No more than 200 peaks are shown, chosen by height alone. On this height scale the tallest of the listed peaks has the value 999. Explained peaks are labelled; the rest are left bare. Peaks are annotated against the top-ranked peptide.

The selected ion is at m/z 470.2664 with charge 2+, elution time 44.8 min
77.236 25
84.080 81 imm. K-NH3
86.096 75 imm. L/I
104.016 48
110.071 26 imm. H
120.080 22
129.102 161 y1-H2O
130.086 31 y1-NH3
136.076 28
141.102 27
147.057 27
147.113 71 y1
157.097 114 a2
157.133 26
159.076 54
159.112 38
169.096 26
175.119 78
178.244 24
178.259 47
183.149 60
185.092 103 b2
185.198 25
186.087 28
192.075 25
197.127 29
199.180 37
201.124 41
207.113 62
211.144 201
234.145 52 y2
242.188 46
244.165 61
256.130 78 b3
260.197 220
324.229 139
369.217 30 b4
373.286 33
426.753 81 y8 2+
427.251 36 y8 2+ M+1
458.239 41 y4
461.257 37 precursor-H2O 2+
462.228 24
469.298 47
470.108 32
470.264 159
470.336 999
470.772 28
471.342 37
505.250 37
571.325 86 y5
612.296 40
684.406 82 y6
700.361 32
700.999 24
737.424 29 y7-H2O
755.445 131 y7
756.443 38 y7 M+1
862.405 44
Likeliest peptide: SPALISHSK
Probability: 0.99
PTMs: none
Chemical formula: C41H70N12O13
Precursor error: -0.3 ppm
Matched intensity: 32%
Bonds covered: 7 of 8
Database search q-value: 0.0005
Neutral mass: 938.518 Da

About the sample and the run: The sample: organism: Saccharomyces cerevisiae. Cleaved with trypsin. Fragmentation used: HCD.